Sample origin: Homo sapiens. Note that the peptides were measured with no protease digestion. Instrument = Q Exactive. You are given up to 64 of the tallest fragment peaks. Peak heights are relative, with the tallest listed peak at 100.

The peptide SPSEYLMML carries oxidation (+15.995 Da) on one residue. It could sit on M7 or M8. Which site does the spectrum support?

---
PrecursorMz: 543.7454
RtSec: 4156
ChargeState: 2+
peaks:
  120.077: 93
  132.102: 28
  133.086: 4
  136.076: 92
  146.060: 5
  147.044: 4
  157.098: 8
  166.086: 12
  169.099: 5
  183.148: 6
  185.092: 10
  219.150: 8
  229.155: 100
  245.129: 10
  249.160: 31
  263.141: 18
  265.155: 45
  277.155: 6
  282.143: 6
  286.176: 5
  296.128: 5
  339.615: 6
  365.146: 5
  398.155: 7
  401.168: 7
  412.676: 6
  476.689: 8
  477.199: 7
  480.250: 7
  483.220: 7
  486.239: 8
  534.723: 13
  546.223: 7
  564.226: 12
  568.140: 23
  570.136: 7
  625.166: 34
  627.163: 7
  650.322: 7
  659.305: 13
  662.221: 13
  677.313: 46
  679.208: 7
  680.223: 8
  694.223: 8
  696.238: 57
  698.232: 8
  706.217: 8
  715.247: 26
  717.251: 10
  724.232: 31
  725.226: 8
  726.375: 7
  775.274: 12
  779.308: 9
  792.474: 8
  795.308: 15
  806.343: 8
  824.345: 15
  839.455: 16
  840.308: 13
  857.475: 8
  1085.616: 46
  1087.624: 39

M7 bears the modification, and the peptide is SPSEYLM[Oxidation]ML. Ion(s) y2 at 263.141 and b7 at 824.345: match for M7, no match for M8.

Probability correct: 99%
Annotated peaks: 132.102 is y1 | 136.076 is imm(Y) | 157.098 is a2 | 185.092 is b2 | 263.141 is y2 | 401.168 is b4 | 477.199 is internal PSEY | 546.223 is b5-18 | 564.226 is b5 | 659.305 is b6-18 | 677.313 is b6 | 806.343 is b7-18 | 824.345 is b7